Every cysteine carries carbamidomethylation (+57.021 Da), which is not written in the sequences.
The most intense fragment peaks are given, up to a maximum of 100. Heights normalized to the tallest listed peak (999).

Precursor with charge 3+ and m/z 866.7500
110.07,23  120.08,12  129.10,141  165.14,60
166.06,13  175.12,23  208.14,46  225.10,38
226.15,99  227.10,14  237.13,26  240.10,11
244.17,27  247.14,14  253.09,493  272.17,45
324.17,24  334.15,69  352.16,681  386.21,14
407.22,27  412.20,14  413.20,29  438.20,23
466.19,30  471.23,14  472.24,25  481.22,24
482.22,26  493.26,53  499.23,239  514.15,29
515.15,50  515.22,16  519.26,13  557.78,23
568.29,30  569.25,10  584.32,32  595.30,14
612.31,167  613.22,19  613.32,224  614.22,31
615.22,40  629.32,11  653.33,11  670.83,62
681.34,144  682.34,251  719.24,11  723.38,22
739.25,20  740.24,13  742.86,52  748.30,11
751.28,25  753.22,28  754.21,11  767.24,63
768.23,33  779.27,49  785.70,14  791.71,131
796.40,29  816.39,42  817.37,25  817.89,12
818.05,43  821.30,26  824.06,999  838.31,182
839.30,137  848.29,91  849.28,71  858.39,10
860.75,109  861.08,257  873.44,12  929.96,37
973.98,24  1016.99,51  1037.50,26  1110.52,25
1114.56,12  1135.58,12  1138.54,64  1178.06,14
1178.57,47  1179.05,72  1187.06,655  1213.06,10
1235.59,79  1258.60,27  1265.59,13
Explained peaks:
  175.12 y1 +R
  386.21 y3 +PN
  407.22 y7(2+)
  493.26 y9(2+) +AT
  670.83 y12(2+) +PEE
  816.39 y15(2+) +FGS
  929.96 y17(2+) +NL
  1016.99 y19(2+) +SS
  1138.54 y22(2+) +GGE
  1187.06 y23(2+) +P
  791.71 y23(3+)
  1235.59 y24(2+) +P
  824.06 y24(3+)
  226.15 b2 +KP
  653.33 b7
  1114.56 b11
  557.78 b11(2+)
  1258.60 b13 +GS
  742.86 b15(2+) +PE
  612.31 y5-17
  796.40 y7-17
  1178.06 y23-18(2+)
  208.14 b2-18
  860.75 parent-18(3+)
  861.08 parent-17(3+)
  438.20 int(PPGGE)
  120.08 imm. F
Peptide call: KPPGGESSNLFGSPEEATPSSRPNR
Probability: 0.90
Runners-up: none found
Explained intensity: 43%
Backbone bonds with an ion: 14 of 24
From protein: Jupiter microtubule associated homolog 2 (JPT2, Q9H910)
Protein's organism: Homo sapiens
Observed mass: 2597.228 Da
Order not fixed by the main ion series: G4-E6, N9-L10, G12-S13, P14-E15, A17-T18, P19-R22, P23-N24

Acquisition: Species of origin: Homo sapiens. Fragmentation method: HCD.